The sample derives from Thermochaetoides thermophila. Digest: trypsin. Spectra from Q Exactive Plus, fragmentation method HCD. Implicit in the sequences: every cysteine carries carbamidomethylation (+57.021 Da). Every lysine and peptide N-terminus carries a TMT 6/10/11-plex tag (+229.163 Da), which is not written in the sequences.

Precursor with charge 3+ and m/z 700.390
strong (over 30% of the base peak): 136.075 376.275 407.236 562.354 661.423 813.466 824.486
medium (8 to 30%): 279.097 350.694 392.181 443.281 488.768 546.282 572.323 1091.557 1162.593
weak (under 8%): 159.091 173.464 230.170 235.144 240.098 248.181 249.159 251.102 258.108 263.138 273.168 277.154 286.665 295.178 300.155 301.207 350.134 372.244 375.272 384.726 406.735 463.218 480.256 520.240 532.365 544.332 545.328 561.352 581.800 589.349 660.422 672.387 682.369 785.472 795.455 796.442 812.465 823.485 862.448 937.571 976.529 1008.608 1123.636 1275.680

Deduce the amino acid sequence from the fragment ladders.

Precursor m/z 700.390 at 3+ works out to 2098.148 Da neutral mass.

The y ions, taken from the C-terminus, build up from water plus a proton (19.018):
y1 376.275: +357.257 = K(+229.16)
y2 562.354: +186.079 = W
y3 661.423: +99.069 = V
y4 824.486: +163.063 = Y
y5 937.571: +113.085 = L/I
y6 1008.608: +71.037 = A
y7 1123.636: +115.028 = D
Beyond the last y ion, up to the whole peptide (MH+): 975.52 = a gap, not read here

Start at 1.007 (a proton) and follow the b series from the N-terminus:
b1 301.207: +300.200 = A with the terminal +229.16
b2 372.244: +71.037 = A
b3 443.281: +71.037 = A
b4 572.323: +129.042 = E
b6 813.466: +241.143 = a gap consistent with L/I + Q
b7 976.529: +163.063 = Y
b8 1091.557: +115.028 = D
b9 1162.593: +71.036 = A
b10 1275.680: +113.087 = L/I

Partial sequence: AAAE{241.143}YDALYVWK. L is written for L/I.

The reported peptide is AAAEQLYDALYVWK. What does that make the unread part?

241.143 = QL (calculated 241.143)
Calculated mass 2098.150 Da; observed 2098.148 Da.

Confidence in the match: 0.99
Fragment assignments:
* 376.28 = y1
* 562.35 = y2
* 661.42 = y3
* 824.49 = y4
* 937.57 = y5
* 1008.61 = y6
* 1123.64 = y7
* 301.21 = b1
* 372.24 = b2
* 443.28 = b3
* 572.32 = b4
* 813.47 = b6
* 976.53 = b7
* 1091.56 = b8
* 1162.59 = b9
* 1275.68 = b10
* 545.33 = y2-17
* 273.17 = y2-17^2
* 682.37 = b5-18
* 795.46 = b6-18
* 796.44 = b6-17
* 544.33 = a4
* 785.47 = a6
* 235.14 = internal YV-28
* 240.10 = internal EQ-18
* 249.16 = internal LY-28
* 251.10 = internal YD-28
* 258.11 = internal EQ
* 263.14 = internal YV
* 277.15 = internal LY
* 279.10 = internal YD
* 300.16 = internal DAL
* 350.13 = internal YDA
* 392.18 = internal LYD
* 463.22 = internal LYDA
* 520.24 = internal QLYD
* 136.08 = imm. Y
* 159.09 = imm. W
* 230.17 = intact tag